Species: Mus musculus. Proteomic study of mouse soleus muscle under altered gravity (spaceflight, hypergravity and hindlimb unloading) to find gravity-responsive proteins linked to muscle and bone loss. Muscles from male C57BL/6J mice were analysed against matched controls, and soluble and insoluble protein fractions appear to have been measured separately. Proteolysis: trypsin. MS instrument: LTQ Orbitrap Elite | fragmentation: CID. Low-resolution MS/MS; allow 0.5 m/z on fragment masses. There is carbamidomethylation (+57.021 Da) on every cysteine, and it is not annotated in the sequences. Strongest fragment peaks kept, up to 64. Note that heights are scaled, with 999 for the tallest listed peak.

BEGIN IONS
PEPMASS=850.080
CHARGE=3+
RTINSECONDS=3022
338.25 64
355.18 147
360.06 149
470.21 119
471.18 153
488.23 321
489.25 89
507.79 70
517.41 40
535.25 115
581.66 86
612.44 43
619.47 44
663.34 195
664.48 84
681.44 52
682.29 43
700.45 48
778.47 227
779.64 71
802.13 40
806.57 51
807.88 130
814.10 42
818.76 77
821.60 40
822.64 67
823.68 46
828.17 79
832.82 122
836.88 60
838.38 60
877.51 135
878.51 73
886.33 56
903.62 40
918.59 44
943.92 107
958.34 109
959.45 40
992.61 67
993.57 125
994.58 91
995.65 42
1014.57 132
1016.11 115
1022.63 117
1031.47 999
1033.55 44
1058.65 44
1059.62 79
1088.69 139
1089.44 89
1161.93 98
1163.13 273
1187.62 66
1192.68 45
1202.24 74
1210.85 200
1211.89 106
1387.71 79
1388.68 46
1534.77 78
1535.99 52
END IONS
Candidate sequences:
1) KPFDPENTEEAEFHVDKSTTVK, probability 0.99
Elemental formula: C112H170N28O40; Calculated mass: 2547.2129 Da; Intensity explained: 56%; Source protein: Alpha-1-antitrypsin 1-2 (Serpina1b, P22599); Position in protein: 214-235; Species: Mus musculus; Precursor neutral mass: 2547.218 Da
Assignments:
355.18 b3-H2O
470.21 b4-H2O
471.18 b4-NH3
488.23 b4
489.25 b4 isotope
507.79 y9²⁺
535.25 y5
581.66 y10²⁺
663.34 y6
664.48 y6 isotope
681.44 y12²⁺
778.47 y7
779.64 y7 isotope
877.51 y8
878.51 y8 isotope
1014.57 y9
1031.47 y18²⁺
1088.69 y19²⁺
1161.93 y20²⁺
1187.62 b10
1192.68 b21-H2O²⁺
1210.85 y21²⁺
1387.71 b12
1388.68 b12 isotope
1534.77 b13